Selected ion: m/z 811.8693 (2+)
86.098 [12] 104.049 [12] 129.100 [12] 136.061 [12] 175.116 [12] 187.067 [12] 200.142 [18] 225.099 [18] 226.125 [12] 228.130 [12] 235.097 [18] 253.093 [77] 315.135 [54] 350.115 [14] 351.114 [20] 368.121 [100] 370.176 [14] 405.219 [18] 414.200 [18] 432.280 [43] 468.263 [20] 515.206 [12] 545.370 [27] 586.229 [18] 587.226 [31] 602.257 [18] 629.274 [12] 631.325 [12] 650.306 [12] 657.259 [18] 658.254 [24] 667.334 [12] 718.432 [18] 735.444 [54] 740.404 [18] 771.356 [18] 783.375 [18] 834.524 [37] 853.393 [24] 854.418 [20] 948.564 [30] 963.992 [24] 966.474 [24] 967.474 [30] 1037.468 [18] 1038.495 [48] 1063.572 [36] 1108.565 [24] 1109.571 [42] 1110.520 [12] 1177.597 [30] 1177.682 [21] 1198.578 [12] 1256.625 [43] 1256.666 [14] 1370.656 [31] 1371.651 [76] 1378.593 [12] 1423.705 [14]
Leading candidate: DHDFAAIADFDMVR (very high, 99%)
Calculated monoisotopic mass: 1621.7195 Da | Precursor mass error: +2.8 ppm | Backbone bonds with an ion: 8 of 13 | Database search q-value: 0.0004 | Protein's organism: Escherichia coli | Measured neutral mass: 1621.724 Da | Order not shown by the fragments: D1-H2, A8-D9, F10-V13
Matched peaks:
86.098 [12][imm. L/I] 104.049 [12][none] 129.100 [12][none] 136.061 [12][none] 175.116 [12][y1] 187.067 [12][none] 200.142 [18][none] 225.099 [18][a2] 226.125 [12][none] 228.130 [12][none] 235.097 [18][none] 253.093 [77][b2] 315.135 [54][none] 350.115 [14][b3-18] 351.114 [20][none] 368.121 [100][b3] 370.176 [14][none] 405.219 [18][none] 414.200 [18][none] 432.280 [43][none] 468.263 [20][none] 515.206 [12][none] 545.370 [27][none] 586.229 [18][b5] 587.226 [31][none] 602.257 [18][none] 629.274 [12][a6] 631.325 [12][none] 650.306 [12][y5-17] 657.259 [18][b6] 658.254 [24][none] 667.334 [12][y5] 718.432 [18][none] 735.444 [54][none] 740.404 [18][none] 771.356 [18][none] 783.375 [18][none] 834.524 [37][none] 853.393 [24][y7] 854.418 [20][none] 948.564 [30][none] 963.992 [24][none] 966.474 [24][y8] 967.474 [30][none] 1037.468 [18][none] 1038.495 [48][none] 1063.572 [36][none] 1108.565 [24][y10] 1109.571 [42][none] 1110.520 [12][none] 1177.597 [30][none] 1177.682 [21][none] 1198.578 [12][none] 1256.625 [43][none] 1256.666 [14][none] 1370.656 [31][y12] 1371.651 [76][none] 1378.593 [12][none] 1423.705 [14][none]

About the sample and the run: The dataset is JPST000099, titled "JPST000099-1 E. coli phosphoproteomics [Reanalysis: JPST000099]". Species: Escherichia coli. Sample conditions: extract: phosphopeptide enrichment. Protease for the digest: trypsin. Acquisition was done on TripleTOF 5600.